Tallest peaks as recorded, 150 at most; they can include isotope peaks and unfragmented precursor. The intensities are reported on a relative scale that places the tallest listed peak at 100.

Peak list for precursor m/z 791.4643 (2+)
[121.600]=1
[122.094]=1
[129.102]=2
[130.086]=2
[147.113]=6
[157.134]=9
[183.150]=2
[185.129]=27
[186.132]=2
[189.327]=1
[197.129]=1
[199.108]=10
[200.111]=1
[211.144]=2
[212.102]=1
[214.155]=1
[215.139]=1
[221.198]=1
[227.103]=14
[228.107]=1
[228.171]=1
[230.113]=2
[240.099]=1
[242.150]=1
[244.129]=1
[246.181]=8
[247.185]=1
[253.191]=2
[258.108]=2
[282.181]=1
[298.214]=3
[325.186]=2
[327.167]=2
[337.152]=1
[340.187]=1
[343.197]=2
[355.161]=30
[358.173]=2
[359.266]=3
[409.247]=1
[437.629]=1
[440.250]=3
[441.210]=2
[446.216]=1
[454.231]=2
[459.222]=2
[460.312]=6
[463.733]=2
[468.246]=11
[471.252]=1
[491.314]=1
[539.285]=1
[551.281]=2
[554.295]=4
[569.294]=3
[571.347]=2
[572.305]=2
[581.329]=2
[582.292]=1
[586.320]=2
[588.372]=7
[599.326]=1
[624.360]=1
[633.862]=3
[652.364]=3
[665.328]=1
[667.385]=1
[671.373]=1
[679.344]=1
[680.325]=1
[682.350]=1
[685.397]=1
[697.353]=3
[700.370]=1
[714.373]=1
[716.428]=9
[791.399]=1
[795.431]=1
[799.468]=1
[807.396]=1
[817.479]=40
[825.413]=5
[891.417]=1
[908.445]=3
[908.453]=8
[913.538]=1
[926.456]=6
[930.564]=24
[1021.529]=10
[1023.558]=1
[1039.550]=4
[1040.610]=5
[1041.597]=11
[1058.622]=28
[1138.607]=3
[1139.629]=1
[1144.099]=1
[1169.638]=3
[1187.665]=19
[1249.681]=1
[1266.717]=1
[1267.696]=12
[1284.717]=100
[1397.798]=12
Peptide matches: {"LALPEQITQQTIVK": "confident"}
Molecular formula: C71H124N18O22
Calculated mass: 1580.9138 Da
Mass error: +0.2 ppm
Bond coverage: 12 of 13
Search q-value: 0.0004
Taxon: Trichoplusia ni
Order not shown by the fragments: L1-A2
Ion assignments: 129.102 is y1-H2O, 130.086 is y1-NH3, 147.113 is y1, 157.134 is a2, 183.150 is int. LP-CO, 185.129 is b2, 186.132 is b2 iso1, 197.129 is int. IT-H2O, 199.108 is int. PE-CO, 200.111 is int. PE-CO iso1, 211.144 is int. LP, 212.102 is int. TQ-H2O, 214.155 is int. QI-CO, 215.139 is int. IT, 227.103 is int. PE, 228.107 is int. PE iso1, 228.171 is y2-H2O, 230.113 is int. TQ, 240.099 is int. EQ-H2O, 242.150 is int. QI, 246.181 is y2, 247.185 is y2 iso1, 258.108 is int. EQ, 282.181 is int. ALP, 298.214 is b3, 325.186 is int. QIT-H2O, 337.152 is int. PEQ-H2O, 340.187 is int. LPE, 343.197 is int. QIT, 355.161 is int. PEQ, 358.173 is int. TQQ, 359.266 is y3, 409.247 is y7++, 459.222 is int. TQQT, 460.312 is y4, 468.246 is int. LPEQ, 569.294 is int. PEQIT, 571.347 is y5-NH3, 588.372 is y5, 633.862 is y11-H2O++, 652.364 is b6, 697.353 is int. PEQITQ, 716.428 is y6, 799.468 is y7-H2O, 817.479 is y7, 913.538 is y8-NH3, 930.564 is y8, 1040.610 is y9-H2O, 1041.597 is y9-NH3, 1058.622 is y9, 1187.665 is y10, 1266.717 is y11-H2O, 1267.696 is y11-NH3, 1284.717 is y11, 1397.798 is y12

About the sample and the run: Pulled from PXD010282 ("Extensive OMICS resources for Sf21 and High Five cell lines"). Species listed for the study: Spodoptera frugiperda and Trichoplusia ni. Sample details: strain: High Five; material: cells; extract: tryptic peptides, high pH reversed-phase prefractionated; method: MaxQuant Andromeda peak list, HCD FTMS. Enzyme used for proteolysis: trypsin. The software merged each recognised isotope cluster into one peak at charge 1.